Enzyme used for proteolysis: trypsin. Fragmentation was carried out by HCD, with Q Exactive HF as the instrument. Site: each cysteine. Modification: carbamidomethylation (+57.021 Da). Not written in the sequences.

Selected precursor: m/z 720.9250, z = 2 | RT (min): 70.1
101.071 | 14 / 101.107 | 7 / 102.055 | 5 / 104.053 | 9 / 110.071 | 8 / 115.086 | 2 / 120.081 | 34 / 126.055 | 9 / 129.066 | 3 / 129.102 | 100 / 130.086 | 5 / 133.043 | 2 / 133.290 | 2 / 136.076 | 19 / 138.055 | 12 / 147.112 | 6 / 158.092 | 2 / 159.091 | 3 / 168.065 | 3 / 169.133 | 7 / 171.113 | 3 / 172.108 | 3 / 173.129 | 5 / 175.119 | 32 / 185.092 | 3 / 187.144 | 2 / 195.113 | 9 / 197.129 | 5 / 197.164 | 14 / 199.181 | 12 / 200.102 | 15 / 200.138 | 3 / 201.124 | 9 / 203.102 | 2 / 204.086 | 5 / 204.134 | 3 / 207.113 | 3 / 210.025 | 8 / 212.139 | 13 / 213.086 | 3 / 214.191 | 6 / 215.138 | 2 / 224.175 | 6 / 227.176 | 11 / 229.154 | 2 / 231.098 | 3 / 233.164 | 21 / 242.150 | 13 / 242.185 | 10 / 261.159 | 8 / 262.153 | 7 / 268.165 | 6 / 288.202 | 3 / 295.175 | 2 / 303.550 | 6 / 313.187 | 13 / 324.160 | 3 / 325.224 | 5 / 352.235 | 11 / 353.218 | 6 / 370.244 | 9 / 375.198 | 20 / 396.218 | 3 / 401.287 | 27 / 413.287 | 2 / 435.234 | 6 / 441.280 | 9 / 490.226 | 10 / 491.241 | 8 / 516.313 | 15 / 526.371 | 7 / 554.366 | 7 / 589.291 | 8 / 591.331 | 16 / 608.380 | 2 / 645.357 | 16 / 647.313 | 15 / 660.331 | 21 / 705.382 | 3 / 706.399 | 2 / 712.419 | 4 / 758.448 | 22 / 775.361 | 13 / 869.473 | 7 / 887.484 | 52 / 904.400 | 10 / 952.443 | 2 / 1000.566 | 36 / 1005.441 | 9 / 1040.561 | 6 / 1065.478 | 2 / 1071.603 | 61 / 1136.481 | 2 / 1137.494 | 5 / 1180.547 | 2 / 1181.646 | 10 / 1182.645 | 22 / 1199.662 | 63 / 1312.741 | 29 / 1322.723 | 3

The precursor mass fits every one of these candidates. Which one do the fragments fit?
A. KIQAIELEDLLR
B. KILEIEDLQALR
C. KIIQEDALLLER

Selected: A, KIQAIELEDLLR.

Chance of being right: 0.99
Explained peaks: y(1) +R (175.119); y(2) +L (288.202); y(3) +L (401.287); y(4) +D (516.313); y(5) +E (645.357); y(7) +EL (887.484); y(8) +I (1000.566); y(9) +A (1071.603); y(10) +Q (1199.662); y(11) +I (1312.741); b(2) +KI (242.185); b(3) +Q (370.244); b(4) +A (441.280); b(5) +I (554.366); b(9) (1040.561); y(1)-17 (158.092); y(7)-18 (869.473); y(10)-18 (1181.646); y(10)-17 (1182.645); y(10)-18^2+ (591.331); b(2)-18 (224.175); b(3)-18 (352.235); b(3)-17 (353.218); a(1) (101.107); a(2) (214.191); a(4) (413.287); a(5) (526.371); internal QA-28 (172.108); internal LL-28 (199.181); internal QA (200.102); internal LL (227.176); internal IQ (242.150); internal IQA (313.187); imm. Q (101.071); imm. E (102.055)